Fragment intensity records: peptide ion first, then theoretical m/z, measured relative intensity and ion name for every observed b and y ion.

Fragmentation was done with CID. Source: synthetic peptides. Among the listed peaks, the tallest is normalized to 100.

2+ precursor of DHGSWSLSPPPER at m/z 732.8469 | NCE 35
253.093(9) (b2)
304.162(1) (y2)
310.115(3) (b3)
341.680(1) (y6^2)
392.175(1) (b7^2)
397.147(5) (b4)
398.222(1) (y7^2)
401.214(3) (y3)
435.691(1) (b8^2)
484.217(1) (b9^2)
498.267(9) (y4)
534.777(1) (y9^2)
578.293(1) (y10^2)
581.270(1) (b11^2)
583.226(9) (b5)
595.320(100) (y5)
645.791(1) (b12^2)
670.258(7) (b6)
675.333(17) (y12^2)
682.352(37) (y6)
783.342(14) (b7)
795.436(12) (y7)
870.374(57) (b8)
882.468(23) (y8)
967.427(3) (b9)
1064.480(2) (b10)
1068.547(11) (y9)
1155.579(7) (y10)
1161.532(1) (b11)
1212.601(25) (y11)
1290.575(3) (b12)

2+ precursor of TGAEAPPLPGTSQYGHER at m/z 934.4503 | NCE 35
304.162(1) (y2)
359.156(1) (b4)
430.193(2) (b5)
441.220(1) (y3)
498.242(1) (y4)
517.736(1) (y9^2)
527.246(1) (b6)
566.263(2) (y10^2)
622.805(1) (y11^2)
624.299(1) (b7)
661.305(1) (y5)
671.331(1) (y12^2)
719.857(100) (y13^2)
737.383(11) (b8)
755.376(8) (y14^2)
789.364(1) (y6)
819.897(1) (y15^2)
834.436(1) (b9)
847.394(1) (b17^2)
855.416(1) (y16^2)
876.396(2) (y7)
883.926(1) (y17^2)
891.457(1) (b10)
977.444(1) (y8)
992.505(1) (b11)
1034.465(1) (y9)
1079.537(1) (b12)
1131.518(32) (y10)
1207.595(1) (b13)
1244.602(1) (y11)
1341.655(5) (y12)
1370.659(1) (b14)
1427.680(1) (b15)
1438.707(18) (y13)
1509.745(1) (y14)
1564.739(1) (b16)
1638.787(1) (y15)
1693.782(1) (b17)
1766.846(1) (y17)

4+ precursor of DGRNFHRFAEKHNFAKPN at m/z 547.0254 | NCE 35
165.082(1) (b3^2)
173.056(1) (b2)
215.126(1) (y4^2)
222.104(1) (b4^2)
230.114(13) (y2)
243.114(1) (b6^3)
276.477(1) (y7^3)
288.661(1) (y5^2)
295.148(2) (b7^3)
319.175(1) (y8^3)
329.157(1) (b3)
344.170(1) (b8^3)
358.208(5) (y3)
362.189(1) (y9^3)
364.167(3) (b6^2)
414.212(47) (y7^2)
429.246(11) (y4)
442.218(5) (b7^2)
443.200(1) (b4)
453.562(4) (b11^3)
478.259(22) (y8^2)
499.248(16) (b12^3)
515.752(8) (b8^2)
532.611(13) (y13^3)
537.263(21) (b13^3)
542.780(1) (y9^2)
551.271(3) (b9^2)
576.314(16) (y5)
578.299(2) (y10^2)
581.634(2) (y14^3)
586.285(19) (b14^3)
590.268(2) (b5)
615.792(36) (b10^2)
619.648(3) (y15^3)
651.833(5) (y11^2)
671.682(9) (y16^3)
679.839(100) (b11^2)
685.014(7) (b17^3)
690.357(25) (y6)
690.689(25) (y17^3)
727.327(3) (b6)
748.369(3) (b12^2)
805.390(2) (b13^2)
827.416(2) (y7)
871.947(1) (y14^2)
878.924(1) (b14^2)
914.443(4) (b15^2)
955.511(1) (y8)
978.490(1) (b16^2)
1030.497(1) (b8)
1035.530(1) (y17^2)
1084.553(1) (y9)

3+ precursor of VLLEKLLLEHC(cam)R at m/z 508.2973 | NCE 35
175.119(1) (y1)
213.160(6) (b2)
236.608(1) (y3^2)
292.194(1) (b5^2)
301.129(1) (y4^2)
326.244(1) (b3)
335.150(2) (y2)
348.736(1) (b6^2)
357.671(2) (y5^2)
405.278(1) (b7^2)
414.213(1) (y6^2)
455.286(1) (b4)
461.820(1) (b8^2)
470.755(1) (y7^2)
472.209(5) (y3)
526.342(1) (b9^2)
534.803(4) (y8^2)
583.381(1) (b5)
599.324(13) (y9^2)
601.251(3) (y4)
655.866(100) (y10^2)
674.886(1) (b11^2)
696.465(1) (b6)
712.408(14) (y11^2)
714.335(2) (y5)
809.549(1) (b7)
827.419(1) (y6)
922.634(1) (b8)
940.503(1) (y7)
1051.676(1) (b9)
1068.598(1) (y8)

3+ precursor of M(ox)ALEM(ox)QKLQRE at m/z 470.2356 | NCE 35
148.060(1) (y1)
216.614(1) (y3^2)
219.080(14) (b2)
273.156(2) (y4^2)
304.162(4) (y2)
332.164(11) (b3)
337.203(4) (y5^2)
401.233(7) (y6^2)
432.220(9) (y3)
461.206(3) (b4)
474.750(5) (y7^2)
539.271(62) (y8^2)
545.304(12) (y4)
553.273(1) (b9^2)
595.814(100) (y9^2)
608.242(1) (b5)
631.323(28) (b10^2)
631.332(28) (y10^2)
673.399(2) (y5)
736.300(1) (b6)
801.458(1) (y6)
864.395(1) (b7)
948.493(1) (y7)
977.479(1) (b8)

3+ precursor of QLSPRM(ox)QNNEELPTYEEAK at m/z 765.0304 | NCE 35
218.150(1) (y2)
242.150(4) (b2)
320.153(1) (y5^2)
329.182(5) (b3)
347.193(4) (y3)
419.203(19) (y7^2)
426.235(1) (b4)
429.219(2) (b7^2)
475.745(14) (y8^2)
476.235(14) (y4)
486.240(4) (b8^2)
540.266(1) (y9^2)
543.261(5) (b9^2)
582.336(2) (b5)
604.788(1) (y10^2)
607.783(4) (b10^2)
639.298(5) (y5)
672.304(48) (b11^2)
718.831(4) (y12^2)
728.846(45) (b12^2)
729.371(45) (b6)
740.346(11) (y6)
777.372(1) (b13^2)
782.860(2) (y13^2)
827.896(1) (b14^2)
837.399(100) (y7)
856.378(1) (y14^2)
857.430(1) (b7)
909.428(4) (b15^2)
934.428(2) (y15^2)
950.483(24) (y8)
971.473(2) (b8)
982.955(25) (y16^2)
1026.471(62) (y17^2)
1038.471(3) (b17^2)
1073.989(6) (b18^2)
1079.526(19) (y9)
1083.013(2) (y18^2)
1085.516(1) (b9)
1208.568(3) (y10)
1214.558(1) (b10)
1322.611(2) (y11)
1343.601(4) (b11)
1456.685(1) (b12)

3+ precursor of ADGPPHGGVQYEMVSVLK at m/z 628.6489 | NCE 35
187.071(4) (b2)
244.093(11) (b3)
260.197(6) (y2)
273.186(1) (y5^2)
288.132(1) (b6^2)
316.643(1) (b7^2)
338.707(2) (y6^2)
341.146(3) (b4)
345.154(4) (b8^2)
359.265(6) (y3)
394.688(8) (b9^2)
403.228(6) (y7^2)
438.198(4) (b5)
446.297(36) (y4)
458.717(46) (b10^2)
484.760(44) (y8^2)
540.249(43) (b11^2)
545.366(43) (y5)
548.789(17) (y9^2)
575.257(5) (b6)
598.323(5) (y10^2)
604.770(52) (b12^2)
655.345(5) (y12^2)
670.290(11) (b13^2)
676.406(72) (y6)
689.300(5) (b8)
719.825(18) (b14^2)
723.874(3) (y13^2)
763.341(7) (b15^2)
772.401(13) (y14^2)
788.369(15) (b9)
805.449(45) (y7)
812.875(9) (b16^2)
820.927(43) (y15^2)
849.438(100) (y16^2)
869.417(15) (b17^2)
906.951(9) (y17^2)
916.427(21) (b10)
968.512(71) (y8)
1079.490(4) (b11)
1096.571(3) (y9)
1195.639(1) (y10)
1208.533(3) (b12)
1309.682(1) (y12)

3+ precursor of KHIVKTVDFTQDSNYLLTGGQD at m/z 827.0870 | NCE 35
262.103(1) (y2)
266.161(1) (b2)
319.125(2) (y3)
354.232(1) (b6^2)
376.146(5) (y4)
379.245(1) (b3)
403.766(1) (b7^2)
461.279(3) (b8^2)
477.194(17) (y5)
478.314(4) (b4)
534.814(4) (b9^2)
585.338(3) (b10^2)
590.278(14) (y6)
606.409(1) (b5)
649.367(7) (b11^2)
703.362(10) (y7)
706.880(9) (b12^2)
707.456(9) (b6)
750.396(5) (b13^2)
806.525(4) (b7)
807.418(6) (b14^2)
866.425(2) (y8)
888.949(16) (b15^2)
921.552(2) (b8)
945.491(59) (b16^2)
980.468(2) (y9)
1002.033(100) (b17^2)
1051.008(2) (y19^2)
1052.557(67) (b18^2)
1067.500(3) (y10)
1068.620(2) (b9)
1081.068(21) (b19^2)
1107.550(2) (y20^2)
1109.579(23) (b20^2)
1169.668(1) (b10)
1173.608(5) (b21^2)
1176.079(1) (y21^2)
1182.527(3) (y11)
1297.726(1) (b11)
1310.586(1) (y12)
1411.634(2) (y13)
1412.753(2) (b12)
1499.785(1) (b13)
1558.702(1) (y14)
1673.729(1) (y15)

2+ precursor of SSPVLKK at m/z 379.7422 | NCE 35
147.113(15) (y1)
175.071(21) (b2)
244.184(1) (y4^2)
272.124(1) (b3)
275.208(2) (y2)
292.710(100) (y5^2)
306.689(1) (b6^2)
336.226(7) (y6^2)
371.193(23) (b4)
388.292(4) (y3)
484.277(3) (b5)
487.360(3) (y4)
584.413(75) (y5)
612.372(1) (b6)
671.445(1) (y6)

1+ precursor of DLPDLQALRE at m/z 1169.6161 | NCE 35
326.171(1) (b3)
417.246(1) (y3)
441.198(1) (b4)
488.283(1) (y4)
554.282(1) (b5)
616.341(1) (y5)
682.341(1) (b6)
729.425(57) (y6)
753.378(1) (b7)
844.452(5) (y7)
866.462(1) (b8)
941.505(6) (y8)
1022.563(12) (b9)
1054.589(100) (y9)

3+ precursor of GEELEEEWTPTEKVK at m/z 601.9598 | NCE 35
187.071(5) (b2)
246.181(1) (y2)
252.163(1) (y4^2)
316.114(2) (b3)
351.213(2) (y6^2)
374.276(1) (y3)
401.737(2) (y7^2)
429.198(2) (b4)
494.777(1) (y8^2)
503.319(1) (y4)
558.241(1) (b5)
559.298(2) (y9^2)
604.366(1) (y5)
623.819(4) (y10^2)
687.283(1) (b6)
688.341(20) (y11^2)
701.419(2) (y6)
744.883(17) (y12^2)
779.849(1) (b13^2)
802.467(1) (y7)
809.404(100) (y13^2)
816.326(1) (b7)
829.383(1) (b14^2)
873.925(1) (y14^2)
988.546(1) (y8)
1002.405(1) (b8)
1103.453(1) (b9)
1117.589(1) (y9)

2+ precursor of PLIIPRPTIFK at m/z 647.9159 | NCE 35
211.144(24) (b2)
294.181(7) (y2)
303.186(1) (y5^2)
324.228(36) (b3)
345.737(1) (b6^2)
381.237(1) (y6^2)
394.263(1) (b7^2)
407.265(1) (y3)
429.763(3) (y7^2)
437.312(11) (b4)
444.787(1) (b8^2)
486.305(3) (y8^2)
501.329(2) (b9^2)
508.313(1) (y4)
534.365(2) (b5)
542.847(19) (y9^2)
574.863(4) (b10^2)
599.390(5) (y10^2)
605.366(6) (y5)
690.466(5) (b6)
761.467(1) (y6)
787.519(1) (b7)
858.520(100) (y7)
888.567(2) (b8)
971.604(28) (y8)
1001.651(20) (b9)
1084.688(25) (y9)
1148.719(12) (b10)
1197.772(2) (y10)

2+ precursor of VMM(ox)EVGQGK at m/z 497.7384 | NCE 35
147.113(1) (y1)
195.111(1) (y4^2)
204.134(9) (y2)
231.116(17) (b2)
309.166(1) (y6^2)
332.193(4) (y3)
378.152(12) (b3)
382.684(33) (y7^2)
389.214(38) (y4)
448.204(44) (y8^2)
488.283(32) (y5)
507.194(6) (b4)
606.263(18) (b5)
617.325(32) (y6)
663.284(3) (b6)
764.361(100) (y7)
791.343(9) (b7)
848.364(2) (b8)
895.401(5) (y8)

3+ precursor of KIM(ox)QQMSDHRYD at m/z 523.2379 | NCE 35
195.114(2) (b3^2)
227.108(3) (y3^2)
242.186(4) (b2)
259.144(7) (b4^2)
295.638(72) (y4^2)
297.108(8) (y2)
323.173(16) (b5^2)
353.151(15) (y5^2)
388.693(12) (b6^2)
389.222(12) (b3)
396.667(27) (y6^2)
432.209(9) (b7^2)
453.209(30) (y3)
462.187(18) (y7^2)
517.280(100) (b4)
526.217(1) (y8^2)
558.252(7) (b9^2)
590.246(80) (y9^2)
590.268(80) (y4)
636.303(16) (b10^2)
645.339(44) (b5)
663.764(81) (y10^2)
705.295(42) (y5)
717.834(4) (b11^2)
776.379(11) (b6)
792.327(81) (y6)
863.411(3) (b7)
923.368(14) (y7)
978.438(15) (b8)
1051.426(1) (y8)
1115.497(1) (b9)
1179.485(1) (y9)